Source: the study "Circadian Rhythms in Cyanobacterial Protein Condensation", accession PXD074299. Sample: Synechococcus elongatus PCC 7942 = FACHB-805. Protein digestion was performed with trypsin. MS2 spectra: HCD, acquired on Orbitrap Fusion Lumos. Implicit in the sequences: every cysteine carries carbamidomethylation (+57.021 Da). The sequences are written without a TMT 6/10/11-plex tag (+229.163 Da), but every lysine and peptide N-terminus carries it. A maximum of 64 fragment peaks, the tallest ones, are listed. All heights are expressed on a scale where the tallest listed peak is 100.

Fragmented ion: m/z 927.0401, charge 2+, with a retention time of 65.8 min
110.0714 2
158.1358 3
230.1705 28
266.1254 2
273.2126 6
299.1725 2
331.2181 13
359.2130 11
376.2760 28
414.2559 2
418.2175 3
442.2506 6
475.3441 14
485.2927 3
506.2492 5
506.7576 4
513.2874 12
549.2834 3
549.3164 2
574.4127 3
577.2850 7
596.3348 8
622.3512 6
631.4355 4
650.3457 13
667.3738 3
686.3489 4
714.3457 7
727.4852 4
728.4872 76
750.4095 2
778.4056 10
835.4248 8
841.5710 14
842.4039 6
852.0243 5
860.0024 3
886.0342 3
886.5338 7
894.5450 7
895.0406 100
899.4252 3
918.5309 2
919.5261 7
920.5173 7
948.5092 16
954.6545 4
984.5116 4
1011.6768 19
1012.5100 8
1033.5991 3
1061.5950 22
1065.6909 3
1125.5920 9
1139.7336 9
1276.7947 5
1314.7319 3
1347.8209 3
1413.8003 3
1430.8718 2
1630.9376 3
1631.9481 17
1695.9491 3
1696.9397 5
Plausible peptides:
1) EM(ox)AHQGLLPGVVK (confidence 0.99)
Modifications: oxidation on M2; Monoisotopic mass: 1852.0646 Da; Error: +0.5 ppm; Intensity explained: 81%; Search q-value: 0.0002; Measured neutral mass: 1852.066 Da; Order not shown by the fragments: none
Labelled peaks: imm(H) at 110.07; tag ion at 230.17; internal HQ at 266.13; internal QGL at 299.17; a1 at 331.22; b1 at 359.21; y1 at 376.28; b2-CH4SO at 442.25; y2 at 475.34; b2 at 506.25; b7²⁺ at 506.76; b3-CH4SO at 513.29; y3 at 574.41; b3 at 577.29; y4 at 631.44; b4-CH4SO at 650.35; a4 at 686.35; b4 at 714.35; y5 at 728.49; b5-CH4SO at 778.41; b6-CH4SO at 835.42; y6 at 841.57; b5 at 842.40; prec-CH4SO²⁺ at 895.04; b6 at 899.43; prec-NH3²⁺ at 918.53; b7-CH4SO at 948.51; y7 at 954.65; a7 at 984.51; y8 at 1011.68; b7 at 1012.51; b8-CH4SO at 1061.60; b8 at 1125.59; y9 at 1139.73; y10 at 1276.79; b11-CH4SO at 1314.73; y11 at 1347.82; b12-CH4SO at 1413.80; y12-CH4SO at 1430.87